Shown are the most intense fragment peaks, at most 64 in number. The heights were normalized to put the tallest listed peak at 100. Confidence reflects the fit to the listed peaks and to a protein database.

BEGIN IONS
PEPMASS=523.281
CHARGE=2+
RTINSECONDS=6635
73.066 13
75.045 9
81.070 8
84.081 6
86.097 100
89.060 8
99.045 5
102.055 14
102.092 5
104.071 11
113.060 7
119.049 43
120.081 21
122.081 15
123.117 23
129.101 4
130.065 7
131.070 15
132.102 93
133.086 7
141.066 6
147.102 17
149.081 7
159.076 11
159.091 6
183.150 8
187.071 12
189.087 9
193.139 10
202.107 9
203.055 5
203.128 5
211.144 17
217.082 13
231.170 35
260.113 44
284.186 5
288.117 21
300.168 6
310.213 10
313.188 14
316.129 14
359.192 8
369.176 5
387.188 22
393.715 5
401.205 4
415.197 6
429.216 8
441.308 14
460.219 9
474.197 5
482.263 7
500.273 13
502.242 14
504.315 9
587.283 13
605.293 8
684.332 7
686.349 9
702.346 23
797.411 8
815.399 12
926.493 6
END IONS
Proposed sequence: SEAVIWEVL (confidence 99%)
Molecular formula: C49H76N10O15; Matched intensity: 42%; Backbone bonds with an ion: 7 of 8; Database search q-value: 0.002; Order not shown by the fragments: S1-E2
Matched peaks: 86.10 (Imm-L/I); 102.06 (Imm-E); 132.10 (y1); 159.09 (Imm-W); 189.09 (a2); 217.08 (b2); 231.17 (y2); 288.12 (b3); 359.19 (a4); 369.18 (b4-H2O); 387.19 (b4); 415.20 (internal-WEV); 429.22 (internal-IWE); 482.26 (b5-H2O); 500.27 (b5); 686.35 (b6); 815.40 (b7)

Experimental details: Sample species: Homo sapiens. Conditions of this sample: strain: HMy2.C1R transfected with HLA-B*40:02; material: B lymphoblastoid cells; extract: HLA class I-bound peptides (W6/32 immunoaffinity, acid elution). No protease was added before measurement. Setup: Q Exactive, HCD.